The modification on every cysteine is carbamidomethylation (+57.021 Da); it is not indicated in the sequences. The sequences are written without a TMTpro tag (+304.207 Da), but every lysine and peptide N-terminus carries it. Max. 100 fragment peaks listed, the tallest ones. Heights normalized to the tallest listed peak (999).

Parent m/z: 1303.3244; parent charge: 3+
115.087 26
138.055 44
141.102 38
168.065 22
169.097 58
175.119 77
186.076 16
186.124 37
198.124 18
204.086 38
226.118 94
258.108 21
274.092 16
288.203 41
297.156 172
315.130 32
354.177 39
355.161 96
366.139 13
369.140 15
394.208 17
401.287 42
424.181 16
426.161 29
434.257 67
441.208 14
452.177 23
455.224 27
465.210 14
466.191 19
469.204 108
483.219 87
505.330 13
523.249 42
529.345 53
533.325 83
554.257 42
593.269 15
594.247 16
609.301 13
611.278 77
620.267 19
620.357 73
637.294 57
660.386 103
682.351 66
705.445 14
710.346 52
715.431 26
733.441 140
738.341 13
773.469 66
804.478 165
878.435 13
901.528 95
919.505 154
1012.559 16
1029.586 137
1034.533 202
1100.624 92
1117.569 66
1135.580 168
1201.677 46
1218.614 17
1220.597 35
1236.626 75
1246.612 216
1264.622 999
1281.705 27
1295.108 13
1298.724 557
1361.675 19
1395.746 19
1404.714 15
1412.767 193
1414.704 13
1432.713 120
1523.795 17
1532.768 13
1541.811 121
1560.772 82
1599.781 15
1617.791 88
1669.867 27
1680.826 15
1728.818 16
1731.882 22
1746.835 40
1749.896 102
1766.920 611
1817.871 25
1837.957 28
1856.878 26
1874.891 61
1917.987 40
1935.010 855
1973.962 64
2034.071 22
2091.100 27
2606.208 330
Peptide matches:
1. EVSLADDTEPAQGEAGVPAPQENPTAQQIMQLLR [secure, 99%]
Modified residues: only the fixed ones | Matched intensity: 87% | Bonds covered: 33 of 33 | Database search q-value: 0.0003 | Source protein: Golgin subfamily A member 2 (Golga2, Q62839) | Protein positions: 931-964 | Organism: Rattus norvegicus | Stretches of unproven order: none
Identified fragments:
int. PA-CO 141.102
int. PA 169.097
y1 175.119
int. PQ-CO 198.124
int. PQ 226.118
int. QE 258.108
y2 288.203
int. PAQ 297.156
int. QGE 315.130
int. PAQG 354.177
int. PQE 355.161
int. PAPQ 394.208
y3 401.287
b1 434.257
int. PQEN 469.204
int. PAQGE 483.219
a2 505.330
int. PAPQE 523.249
y4 529.345
b2 533.325
int. PAQGEA 554.257
b3 620.357
int. PAPQEN 637.294
y5 660.386
a4 705.445
b4-H2O 715.431
b4 733.441
y6 773.469
b5 804.478
y7 901.528
b6 919.505
y8-NH3 1012.559
y8 1029.586
b7 1034.533
y9 1100.624
b8-H2O 1117.569
b8 1135.580
y10 1201.677
a9 1236.626
b9-H2O 1246.612
b9 1264.622
y11-NH3 1281.705
y11 1298.724
b10 1361.675
y12-NH3 1395.746
a11 1404.714
y12 1412.767
b11-H2O 1414.704
b11 1432.713
y13-H2O 1523.795
a12 1532.768
y13 1541.811
b12 1560.772
b13-H2O 1599.781
b13 1617.791
y14 1669.867
b14-H2O 1728.818
b14 1746.835
y15-NH3 1749.896
y15 1766.920
b15 1817.871
y16 1837.957
b16-H2O 1856.878
b16 1874.891
y17-NH3 1917.987
y17 1935.010
b17 1973.962
y18 2034.071
y19 2091.100

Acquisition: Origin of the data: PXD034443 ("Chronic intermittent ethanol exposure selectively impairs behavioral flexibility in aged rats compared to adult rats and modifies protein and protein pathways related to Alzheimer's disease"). Biological source: Rattus norvegicus. Experimental condition: material: hippocampus; time: aged (70 weeks old at start); tmt mix: ethanol gavage and water gavage rats; fraction: 18. Proteins were cut into peptides with trypsin. The spectra were recorded on Q Exactive HF.